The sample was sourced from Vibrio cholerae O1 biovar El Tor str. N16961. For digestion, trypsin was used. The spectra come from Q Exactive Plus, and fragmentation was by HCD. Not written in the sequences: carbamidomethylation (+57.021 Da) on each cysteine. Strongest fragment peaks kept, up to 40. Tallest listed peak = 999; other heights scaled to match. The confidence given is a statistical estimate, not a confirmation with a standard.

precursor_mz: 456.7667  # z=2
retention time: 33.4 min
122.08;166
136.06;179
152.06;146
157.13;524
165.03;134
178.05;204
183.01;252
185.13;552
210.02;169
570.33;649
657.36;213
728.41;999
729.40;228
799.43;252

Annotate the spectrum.
570.33: y5, 657.36: y6 +S, 728.41: y7 +A, 799.43: y8 +A, 185.13: b2 +LA, 157.13: a2

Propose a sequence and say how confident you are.
LAASPQVAR
How sure: 99%
Other contenders: none close

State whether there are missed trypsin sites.
No missed cleavages.

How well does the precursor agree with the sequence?
Calculation gives m/z 456.7667, hence an error of 0.0 ppm.

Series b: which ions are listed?
b2.

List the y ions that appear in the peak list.
y5, y6, y7 and y8.